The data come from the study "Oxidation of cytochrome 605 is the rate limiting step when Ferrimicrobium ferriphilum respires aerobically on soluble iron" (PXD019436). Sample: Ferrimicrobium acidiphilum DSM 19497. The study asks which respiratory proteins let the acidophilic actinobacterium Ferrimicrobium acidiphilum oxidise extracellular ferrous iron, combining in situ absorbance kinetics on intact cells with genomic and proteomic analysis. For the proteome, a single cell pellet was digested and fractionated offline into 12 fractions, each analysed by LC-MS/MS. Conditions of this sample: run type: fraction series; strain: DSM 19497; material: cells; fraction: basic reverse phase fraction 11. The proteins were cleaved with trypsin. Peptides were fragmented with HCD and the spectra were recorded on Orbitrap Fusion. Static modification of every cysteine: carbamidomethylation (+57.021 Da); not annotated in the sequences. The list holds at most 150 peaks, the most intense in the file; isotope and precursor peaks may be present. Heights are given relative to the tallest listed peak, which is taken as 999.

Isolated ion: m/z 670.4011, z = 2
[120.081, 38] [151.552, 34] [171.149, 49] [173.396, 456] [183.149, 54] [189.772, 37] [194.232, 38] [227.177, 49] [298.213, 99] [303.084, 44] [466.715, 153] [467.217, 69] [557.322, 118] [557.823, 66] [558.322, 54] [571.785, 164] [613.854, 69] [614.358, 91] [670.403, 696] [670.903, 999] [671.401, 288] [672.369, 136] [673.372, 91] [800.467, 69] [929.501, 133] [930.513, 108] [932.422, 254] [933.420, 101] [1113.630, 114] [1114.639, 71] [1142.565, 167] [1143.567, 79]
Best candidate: ILAIEKPELASR
Match probability: 0.99
Other candidates: none found
Molecular formula: C60H106N16O18
Error: +0.4 ppm
Share of listed intensity explained: 63%
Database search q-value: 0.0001
Source protein: N5-carboxyaminoimidazole ribonucleotide mutase (purE, A0A0D8FWX7)
Location: 130-141
Organism: Ferrimicrobium acidiphilum
Residues whose order the peaks leave open: P7-R12
Peak identities: 672.369 y(6), 800.467 y(7) +K, 929.501 y(8) +E, 1113.630 y(10) +AI, 557.322 y(10)^2, 613.854 y(11)^2 +L, 227.177 b(2) +IL, 298.213 b(3) +A, 670.403 parent^2, 557.823 y(10)^2 13C, 558.322 y(10)^2 13C2, 614.358 y(11)^2 13C, 670.903 parent^2 13C, 671.401 parent^2 13C2, 673.372 y(6) 13C, 1114.639 y(10) 13C